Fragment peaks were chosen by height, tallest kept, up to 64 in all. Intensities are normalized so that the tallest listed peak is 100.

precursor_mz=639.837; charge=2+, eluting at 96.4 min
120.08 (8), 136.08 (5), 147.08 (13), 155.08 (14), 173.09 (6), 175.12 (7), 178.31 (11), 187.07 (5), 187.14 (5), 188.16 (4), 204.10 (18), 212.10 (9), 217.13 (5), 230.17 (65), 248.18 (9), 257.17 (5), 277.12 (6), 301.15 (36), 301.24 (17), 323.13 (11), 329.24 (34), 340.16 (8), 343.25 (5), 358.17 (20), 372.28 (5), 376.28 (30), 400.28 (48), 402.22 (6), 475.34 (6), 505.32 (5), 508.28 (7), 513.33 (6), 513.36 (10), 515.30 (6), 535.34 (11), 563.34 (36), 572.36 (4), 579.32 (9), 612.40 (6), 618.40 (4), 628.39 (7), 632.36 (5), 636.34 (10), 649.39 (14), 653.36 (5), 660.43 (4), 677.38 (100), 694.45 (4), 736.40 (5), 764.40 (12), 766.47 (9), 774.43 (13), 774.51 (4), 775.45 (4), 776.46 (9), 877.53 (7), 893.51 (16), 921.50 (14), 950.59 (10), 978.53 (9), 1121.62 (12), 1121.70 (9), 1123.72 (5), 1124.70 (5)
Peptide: (tmt)-VAYNPFGPGQ, probability 0.99
Backbone bonds with an ion: 9 of 9 | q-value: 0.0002 | Neutral mass: 1277.659 Da | Order taken from the database: none
Ions assigned:
120.08 → imm F
136.08 → imm Y
147.08 → y1
155.08 → int. GP
187.07 → y2-NH3
204.10 → y2
212.10 → int. NP
230.17 → tag ion
301.15 → y3
301.24 → a1
329.24 → b1
340.16 → y4-H2O
358.17 → y4
372.28 → a2
400.28 → b2
535.34 → a3
563.34 → b3
649.39 → a4
677.38 → b4
774.43 → b5
893.51 → a6
921.50 → b6
978.53 → b7

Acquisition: The material is from Mus musculus. The sample: material: jejunal tissue. Digestion protease: trypsin. The instrument in this experiment was Orbitrap Fusion Lumos; ions were fragmented by HCD.